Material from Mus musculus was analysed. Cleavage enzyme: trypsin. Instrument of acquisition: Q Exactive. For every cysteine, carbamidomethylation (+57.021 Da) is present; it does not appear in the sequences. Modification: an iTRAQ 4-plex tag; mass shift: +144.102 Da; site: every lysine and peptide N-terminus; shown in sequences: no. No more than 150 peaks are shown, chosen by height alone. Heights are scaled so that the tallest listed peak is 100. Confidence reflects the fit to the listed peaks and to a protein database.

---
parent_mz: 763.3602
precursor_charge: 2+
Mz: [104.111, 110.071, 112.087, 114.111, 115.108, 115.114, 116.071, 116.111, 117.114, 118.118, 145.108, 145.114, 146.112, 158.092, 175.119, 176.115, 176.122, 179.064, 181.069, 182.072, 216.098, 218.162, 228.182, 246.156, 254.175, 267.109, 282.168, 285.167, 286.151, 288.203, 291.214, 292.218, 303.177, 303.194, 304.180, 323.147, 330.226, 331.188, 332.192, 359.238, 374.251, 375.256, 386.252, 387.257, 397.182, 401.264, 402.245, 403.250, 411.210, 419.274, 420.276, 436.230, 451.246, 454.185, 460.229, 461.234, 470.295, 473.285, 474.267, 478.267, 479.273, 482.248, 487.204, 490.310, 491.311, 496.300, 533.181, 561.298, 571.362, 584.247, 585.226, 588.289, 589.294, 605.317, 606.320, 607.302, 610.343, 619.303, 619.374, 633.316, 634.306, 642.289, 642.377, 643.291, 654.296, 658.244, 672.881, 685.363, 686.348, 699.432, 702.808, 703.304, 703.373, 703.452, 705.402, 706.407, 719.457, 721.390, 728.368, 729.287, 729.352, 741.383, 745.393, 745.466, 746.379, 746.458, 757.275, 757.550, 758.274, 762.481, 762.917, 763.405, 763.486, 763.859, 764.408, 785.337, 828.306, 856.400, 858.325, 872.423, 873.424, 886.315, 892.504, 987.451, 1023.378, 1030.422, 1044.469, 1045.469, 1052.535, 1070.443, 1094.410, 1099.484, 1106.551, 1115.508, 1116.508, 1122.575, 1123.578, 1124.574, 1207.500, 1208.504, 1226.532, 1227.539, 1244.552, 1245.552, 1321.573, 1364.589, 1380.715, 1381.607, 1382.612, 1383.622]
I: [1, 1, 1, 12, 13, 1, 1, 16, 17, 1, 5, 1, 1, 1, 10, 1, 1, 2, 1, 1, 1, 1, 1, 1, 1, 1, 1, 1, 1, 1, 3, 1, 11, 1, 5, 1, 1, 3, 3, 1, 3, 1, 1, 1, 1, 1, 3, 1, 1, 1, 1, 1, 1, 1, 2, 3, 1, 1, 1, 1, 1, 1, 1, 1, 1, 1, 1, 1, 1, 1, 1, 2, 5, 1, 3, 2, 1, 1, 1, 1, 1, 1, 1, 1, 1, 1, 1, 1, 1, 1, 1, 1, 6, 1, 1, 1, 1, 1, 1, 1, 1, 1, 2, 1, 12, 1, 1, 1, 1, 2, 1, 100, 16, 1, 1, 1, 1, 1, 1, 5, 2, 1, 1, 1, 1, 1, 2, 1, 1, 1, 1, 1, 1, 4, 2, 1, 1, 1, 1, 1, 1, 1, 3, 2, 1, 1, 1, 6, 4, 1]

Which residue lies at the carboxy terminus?
Arginine [R].

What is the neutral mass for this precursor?
Evaluating 2 × (m/z − 1.00728) gives 1524.706 Da.

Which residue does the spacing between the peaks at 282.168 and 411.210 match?
gap=129.042; residue=glutamate (E); residue mass=129.043

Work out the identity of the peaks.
[(175.12, "y1 +R"), (288.20, "y2 +I"), (359.24, "y3 +A"), (496.30, "y4 +H"), (610.34, "y6 +GG"), (741.38, "y7 +M"), (872.42, "y8 +M"), (987.45, "y9 +D"), (1044.47, "y10 +G"), (1115.51, "y11 +A"), (1244.55, "y12 +E"), (282.17, "b1 +H"), (411.21, "b2 +E"), (482.25, "b3 +A"), (654.30, "b5 +GD"), (785.34, "b6 +M"), (487.20, "b8^2 +MG"), (1030.42, "b9 +G"), (584.25, "b10^2 +H"), (158.09, "y1-NH3"), (479.27, "y4-NH3"), (1226.53, "y12-H2O"), (254.18, "a1"), (323.15, "int(GGHA)"), (110.07, "H immonium"), (112.09, "R-NH3 immonium"), (145.11, "tag ion"), (114.11, "tag reporter"), (115.11, "tag reporter"), (115.11, "tag reporter"), (116.11, "tag reporter"), (117.11, "tag reporter"), (118.12, "tag reporter+i"), (146.11, "tag ion+i"), (176.12, "y1+i"), (873.42, "y8+i"), (1045.47, "y10+i"), (1116.51, "y11+i"), (1227.54, "y12-H2O+i"), (1245.55, "y12+i")]

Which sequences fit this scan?
HEAGDMMGGHAIR, probability 0.99

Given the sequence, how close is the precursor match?
Since the calculated m/z is 763.3597, the error works out to +0.7 ppm.